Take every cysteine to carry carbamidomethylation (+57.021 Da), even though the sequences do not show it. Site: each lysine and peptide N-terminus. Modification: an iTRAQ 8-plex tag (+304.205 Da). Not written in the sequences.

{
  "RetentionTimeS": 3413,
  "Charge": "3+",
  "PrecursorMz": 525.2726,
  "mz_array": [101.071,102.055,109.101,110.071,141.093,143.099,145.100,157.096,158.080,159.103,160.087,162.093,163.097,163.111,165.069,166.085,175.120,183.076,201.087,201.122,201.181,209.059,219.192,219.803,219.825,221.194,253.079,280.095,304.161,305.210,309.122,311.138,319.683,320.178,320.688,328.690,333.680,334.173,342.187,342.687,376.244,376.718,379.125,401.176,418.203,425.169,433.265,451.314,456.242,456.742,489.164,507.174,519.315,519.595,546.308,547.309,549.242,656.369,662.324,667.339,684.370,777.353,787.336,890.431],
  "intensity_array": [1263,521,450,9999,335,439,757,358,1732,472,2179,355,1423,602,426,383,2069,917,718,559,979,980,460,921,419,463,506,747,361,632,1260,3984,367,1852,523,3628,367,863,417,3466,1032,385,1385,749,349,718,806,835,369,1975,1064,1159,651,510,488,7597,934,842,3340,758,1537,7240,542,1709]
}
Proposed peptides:
1. AGNHIDIMNER (99%)
Chemical formula: C58[13C]7H108N21[15N]O21S; Precursor mass error: -1.6 ppm; Share of listed intensity explained: 56%; Bonds covered: 10 of 10; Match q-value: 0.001
Ions assigned: 102.06: imm(E), 110.07: imm(H), 175.12: y_1, 304.16: y_2, 305.21: tag ion, 333.68: b_4-H2O(2+), 334.17: b_4-NH3(2+), 342.69: b_4(2+), 376.24: b_1, 401.18: y_3-NH3, 418.20: y_3, 433.27: b_2, 456.74: b_6(2+), 519.32: a_3, 519.60: p-NH3(3+), 547.31: b_3, 549.24: y_4, 656.37: a_4, 662.32: y_5, 667.34: b_4-NH3, 684.37: b_4, 777.35: y_6, 890.43: y_7

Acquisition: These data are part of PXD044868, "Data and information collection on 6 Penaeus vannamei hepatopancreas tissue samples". Taxonomy: Penaeus vannamei. Protease: trypsin. What were the spectra measured on? Q Exactive HF.